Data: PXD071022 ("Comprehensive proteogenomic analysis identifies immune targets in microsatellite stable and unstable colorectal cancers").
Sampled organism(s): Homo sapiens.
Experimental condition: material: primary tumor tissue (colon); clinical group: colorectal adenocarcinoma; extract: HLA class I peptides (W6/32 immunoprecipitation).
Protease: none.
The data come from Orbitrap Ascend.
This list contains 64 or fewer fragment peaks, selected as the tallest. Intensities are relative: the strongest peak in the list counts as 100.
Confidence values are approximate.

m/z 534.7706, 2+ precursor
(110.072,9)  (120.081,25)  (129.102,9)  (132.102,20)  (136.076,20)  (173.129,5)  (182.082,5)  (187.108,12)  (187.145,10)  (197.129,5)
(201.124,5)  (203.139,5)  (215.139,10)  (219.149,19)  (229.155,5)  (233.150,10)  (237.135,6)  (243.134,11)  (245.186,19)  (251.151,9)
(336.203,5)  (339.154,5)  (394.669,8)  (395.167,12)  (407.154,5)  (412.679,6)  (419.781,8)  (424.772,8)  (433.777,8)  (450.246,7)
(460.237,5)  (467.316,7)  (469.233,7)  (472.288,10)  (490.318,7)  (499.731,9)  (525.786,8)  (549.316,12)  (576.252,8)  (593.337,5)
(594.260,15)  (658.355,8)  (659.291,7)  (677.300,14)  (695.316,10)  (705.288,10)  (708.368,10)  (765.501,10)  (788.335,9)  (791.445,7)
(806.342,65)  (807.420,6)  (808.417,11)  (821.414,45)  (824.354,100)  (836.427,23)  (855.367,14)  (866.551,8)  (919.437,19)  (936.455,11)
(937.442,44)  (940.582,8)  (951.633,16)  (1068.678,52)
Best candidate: EHQQATELL
Estimated confidence: very high
Elemental formula: C45H73N13O17 | Error: +1.8 ppm | Matched intensity: 39% | Cleavages seen: 5 of 8 | Taxon: Homo sapiens | Observed mass: 1067.527 Da | Order not fixed by the main ion series: E1-Q3, Q4-A5
Annotated peaks: 110.07 (immonium H) | 132.10 (y_1) | 245.19 (y_2) | 339.15 (b_6-H2O++) | 395.17 (b_3) | 412.68 (b_7++) | 576.25 (b_5-H2O) | 594.26 (b_5) | 677.30 (b_6-H2O) | 695.32 (b_6) | 806.34 (b_7-H2O) | 824.35 (b_7) | 919.44 (b_8-H2O) | 937.44 (b_8)